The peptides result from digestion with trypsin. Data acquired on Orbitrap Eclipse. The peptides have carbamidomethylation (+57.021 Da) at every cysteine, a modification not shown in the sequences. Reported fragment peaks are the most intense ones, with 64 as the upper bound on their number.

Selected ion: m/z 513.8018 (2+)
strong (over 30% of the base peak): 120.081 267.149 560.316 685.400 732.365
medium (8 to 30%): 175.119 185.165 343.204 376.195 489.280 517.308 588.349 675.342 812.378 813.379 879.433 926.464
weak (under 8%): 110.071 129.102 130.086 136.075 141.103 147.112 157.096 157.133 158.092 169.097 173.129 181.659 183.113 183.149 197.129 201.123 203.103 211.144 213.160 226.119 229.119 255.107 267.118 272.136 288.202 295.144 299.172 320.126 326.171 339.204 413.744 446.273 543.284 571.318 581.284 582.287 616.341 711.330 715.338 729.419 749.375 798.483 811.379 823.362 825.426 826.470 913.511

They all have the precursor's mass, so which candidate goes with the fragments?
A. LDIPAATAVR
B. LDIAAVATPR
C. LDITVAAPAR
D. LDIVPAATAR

Answer: A

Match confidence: 99%
Fragment assignments: 685.400: y7, 343.204: y7(2+), 175.119: y1, 588.349: y6, 517.308: y5, 229.119: b2, 201.123: a2, 571.318: y6-17, 158.092: y1-17, 798.483: y8, 913.511: y9, 446.273: y4
Probable second peptide in the scan: FFGDALSNR (2+, m/z 513.75): 295.144: b2, 376.195: y3, 489.280: y4, 560.316: y5, 675.342: y6, 732.365: y7, 879.433: y8